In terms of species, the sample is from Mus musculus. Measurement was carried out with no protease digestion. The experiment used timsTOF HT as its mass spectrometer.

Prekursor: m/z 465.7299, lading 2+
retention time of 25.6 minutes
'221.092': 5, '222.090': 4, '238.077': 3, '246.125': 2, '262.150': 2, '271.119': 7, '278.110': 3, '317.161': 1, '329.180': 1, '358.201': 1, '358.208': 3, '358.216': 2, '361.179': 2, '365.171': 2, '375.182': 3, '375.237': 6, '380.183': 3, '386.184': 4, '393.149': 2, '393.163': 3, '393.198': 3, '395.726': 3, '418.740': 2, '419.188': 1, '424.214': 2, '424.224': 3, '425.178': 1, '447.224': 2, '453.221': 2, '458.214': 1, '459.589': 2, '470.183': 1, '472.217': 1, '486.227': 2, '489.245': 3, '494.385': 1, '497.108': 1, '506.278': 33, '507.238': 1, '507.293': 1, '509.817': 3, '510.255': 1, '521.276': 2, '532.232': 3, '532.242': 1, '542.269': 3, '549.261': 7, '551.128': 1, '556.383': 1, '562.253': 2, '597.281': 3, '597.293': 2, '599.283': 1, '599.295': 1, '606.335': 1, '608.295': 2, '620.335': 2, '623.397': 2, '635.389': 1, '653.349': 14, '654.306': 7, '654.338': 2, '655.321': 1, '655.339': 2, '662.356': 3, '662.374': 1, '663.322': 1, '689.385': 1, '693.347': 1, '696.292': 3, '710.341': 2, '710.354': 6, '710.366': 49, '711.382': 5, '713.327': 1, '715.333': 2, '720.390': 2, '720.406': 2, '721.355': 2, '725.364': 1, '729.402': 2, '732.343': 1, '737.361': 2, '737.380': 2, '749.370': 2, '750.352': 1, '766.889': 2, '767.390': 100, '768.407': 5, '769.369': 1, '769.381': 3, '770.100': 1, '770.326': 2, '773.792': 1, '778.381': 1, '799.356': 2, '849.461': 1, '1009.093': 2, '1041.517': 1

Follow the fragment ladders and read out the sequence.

The precursor's neutral mass is 929.445 Da, given m/z 465.7299 and charge 2+.

y ladder from the C-terminus, baseline water + proton = 19.018:
y 375.237: +356.219 = an open gap
y 506.278: +131.041 = M
y 653.349: +147.071 = F
y 710.366: +57.017 = G
y 767.390: +57.024 = G
Final y -> MH+: 163.06 = Y

Reading from the N-terminal end, the b series starts at a proton (1.007):
b2 221.092: +220.085 = perhaps G + Y (order unknown)
b3 278.110: +57.018 = G
b4 425.178: +147.068 = F
b 799.356: +374.178 = an open gap
Last b -> MH+ - H2O (whole peptide): 113.09 = L/I

The complement of y 375.237 lies 243.13 from b 799.356: perhaps D + K, or R + S (order unknown)

So far the sequence reads YGGFM[243.13 Da]L, with masses in place of the unread parts. I and L are not distinguished.

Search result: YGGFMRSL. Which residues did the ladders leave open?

Gap 243.13 -> RS (243.133)
The whole peptide comes to 929.443 Da, against 929.445 measured.

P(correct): 99%
Fragment ions:
* 221.092 = b2
* 278.110 = b3
* 358.208 = y3-NH3
* 375.182 = int(MRS)
* 375.237 = y3
* 425.178 = b4
* 489.245 = y4-NH3
* 506.278 = y4
* 653.349 = y5
* 693.347 = y6-NH3
* 710.366 = y6
* 749.370 = y7-H2O
* 750.352 = y7-NH3
* 767.390 = y7
* 799.356 = b7